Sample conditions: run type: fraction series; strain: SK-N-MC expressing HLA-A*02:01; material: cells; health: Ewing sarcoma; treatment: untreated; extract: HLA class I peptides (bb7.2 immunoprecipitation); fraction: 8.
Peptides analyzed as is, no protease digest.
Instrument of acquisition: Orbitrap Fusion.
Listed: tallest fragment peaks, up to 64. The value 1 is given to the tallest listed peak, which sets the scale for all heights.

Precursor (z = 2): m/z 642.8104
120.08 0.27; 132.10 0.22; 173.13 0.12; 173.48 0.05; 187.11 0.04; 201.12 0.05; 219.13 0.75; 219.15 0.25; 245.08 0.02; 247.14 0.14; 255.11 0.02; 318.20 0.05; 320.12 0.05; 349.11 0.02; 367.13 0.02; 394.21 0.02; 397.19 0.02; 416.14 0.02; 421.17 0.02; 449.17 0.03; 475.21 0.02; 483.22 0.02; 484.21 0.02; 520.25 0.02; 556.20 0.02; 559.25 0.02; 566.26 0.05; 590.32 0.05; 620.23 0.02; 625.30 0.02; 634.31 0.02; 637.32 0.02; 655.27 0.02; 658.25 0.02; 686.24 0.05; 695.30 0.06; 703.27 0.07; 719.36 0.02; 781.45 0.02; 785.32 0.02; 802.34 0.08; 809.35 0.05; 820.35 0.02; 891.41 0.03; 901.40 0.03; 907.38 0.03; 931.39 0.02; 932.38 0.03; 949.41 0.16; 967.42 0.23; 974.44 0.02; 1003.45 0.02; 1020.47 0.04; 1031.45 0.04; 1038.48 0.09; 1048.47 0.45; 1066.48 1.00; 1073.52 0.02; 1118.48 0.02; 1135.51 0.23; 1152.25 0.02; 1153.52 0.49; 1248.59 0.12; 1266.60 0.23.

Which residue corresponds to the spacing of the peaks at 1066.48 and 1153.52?
Peak-to-peak difference 87.04; matches serine (S), residue mass 87.03.

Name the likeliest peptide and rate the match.
FVFGDENGTVSL, probability 99%

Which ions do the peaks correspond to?
immonium F (120.08), y1 (132.10), VS internal (187.11), y2-18 (201.12), y2 (219.13), a2 (219.15), DE internal (245.08), b2 (247.14), y3 (318.20), FGD internal (320.12), b3 (394.21), GDEN internal (416.14), FGDE internal (449.17), b5 (566.26), y6 (590.32), b6 (695.30), y7 (719.36), b7 (809.35), y9 (891.41), b9-18 (949.41), b9 (967.42), y10-18 (1020.47), y10 (1038.48), b10-18 (1048.47), b10 (1066.48), b11-18 (1135.51), b11 (1153.52)

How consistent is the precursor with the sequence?
Calculated m/z 642.8090 implies an error of +2.2 ppm.

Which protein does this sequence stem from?
Methylosome protein WDR77 (WDR77, Q9BQA1), residues 228 to 239.

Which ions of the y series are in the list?
y1, y2, y3, y6, y7, y9 and y10.